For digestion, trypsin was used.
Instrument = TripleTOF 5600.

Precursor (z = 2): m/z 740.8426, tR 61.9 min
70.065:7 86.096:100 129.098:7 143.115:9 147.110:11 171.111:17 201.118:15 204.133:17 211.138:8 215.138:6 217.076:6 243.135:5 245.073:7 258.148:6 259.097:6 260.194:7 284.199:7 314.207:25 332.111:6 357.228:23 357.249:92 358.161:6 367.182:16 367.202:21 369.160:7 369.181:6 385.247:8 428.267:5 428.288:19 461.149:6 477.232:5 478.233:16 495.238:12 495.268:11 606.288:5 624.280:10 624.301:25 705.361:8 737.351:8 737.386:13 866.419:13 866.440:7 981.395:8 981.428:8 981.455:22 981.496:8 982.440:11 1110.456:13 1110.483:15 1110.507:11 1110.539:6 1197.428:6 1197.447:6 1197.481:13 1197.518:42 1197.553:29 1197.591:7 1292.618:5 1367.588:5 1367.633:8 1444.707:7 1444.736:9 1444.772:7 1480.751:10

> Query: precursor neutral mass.
Taking the proton mass 1.00728 off the m/z and then multiplying by 2 gives 1479.671 Da.

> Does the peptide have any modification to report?
Modifications to report: none.

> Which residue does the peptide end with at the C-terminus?
Lysine, written K.

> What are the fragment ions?
147.110,y1
204.133,y2
367.202,y3
495.268,y4
624.301,y5
737.386,y6
369.181,y6(2+)
866.419,y7
981.455,y8
1110.483,y9
1197.518,y10
1367.633,y12
171.111,b2
284.199,b3
478.233,y4-NH3
606.288,y5-H2O
1292.618,y11-H2O
143.115,a2
215.138,int(EI-CO)
243.135,int(EI)
245.073,int(ED)
258.148,int(GLS)
332.111,int(SED)
358.161,int(DEI)
461.149,int(SEDE)
86.096,imm L/I

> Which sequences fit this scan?
LGLSEDEIEQYGK (99%)

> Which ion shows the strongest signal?
The ion at m/z 86.096 is imm L/I, corresponding to the immonium ion of leucine or isoleucine.